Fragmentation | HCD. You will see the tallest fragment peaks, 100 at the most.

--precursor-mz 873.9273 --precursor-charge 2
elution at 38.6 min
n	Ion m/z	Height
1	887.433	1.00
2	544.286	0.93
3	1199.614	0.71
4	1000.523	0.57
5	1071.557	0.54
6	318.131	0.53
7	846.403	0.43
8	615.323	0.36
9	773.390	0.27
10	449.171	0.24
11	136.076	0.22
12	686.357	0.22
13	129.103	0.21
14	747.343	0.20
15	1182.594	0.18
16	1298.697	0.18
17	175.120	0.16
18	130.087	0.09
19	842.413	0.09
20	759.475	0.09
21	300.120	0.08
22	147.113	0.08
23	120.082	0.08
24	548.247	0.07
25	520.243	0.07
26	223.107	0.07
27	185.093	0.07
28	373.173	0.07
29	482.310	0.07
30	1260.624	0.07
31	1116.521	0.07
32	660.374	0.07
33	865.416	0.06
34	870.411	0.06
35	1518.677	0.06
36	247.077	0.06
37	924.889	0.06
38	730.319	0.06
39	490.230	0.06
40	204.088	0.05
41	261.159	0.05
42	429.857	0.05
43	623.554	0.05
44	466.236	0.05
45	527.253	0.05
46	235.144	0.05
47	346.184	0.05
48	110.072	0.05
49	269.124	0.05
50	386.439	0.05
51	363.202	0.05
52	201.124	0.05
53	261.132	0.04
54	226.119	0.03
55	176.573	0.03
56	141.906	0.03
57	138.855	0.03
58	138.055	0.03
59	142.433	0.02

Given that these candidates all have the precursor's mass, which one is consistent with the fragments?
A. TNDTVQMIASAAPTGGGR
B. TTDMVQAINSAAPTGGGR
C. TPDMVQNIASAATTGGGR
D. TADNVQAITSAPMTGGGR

Option B: TTDMVQAINSAAPTGGGR.

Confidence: 99%
Interpreted peaks:
175.120	y1
185.093	b2-H2O
247.077	DM internal
300.120	b3-H2O
318.131	b3
346.184	y4
449.171	b4
520.243	a5
527.253	y6-NH3
544.286	y6
548.247	b5
615.323	y7
686.357	y8
730.319	b7-NH3
747.343	b7
773.390	y9
842.413	b8-H2O
865.416	parent-NH3^2
870.411	y10-NH3
887.433	y10
1000.523	y11
1071.557	y12
1182.594	y13-NH3
1199.614	y13
1298.697	y14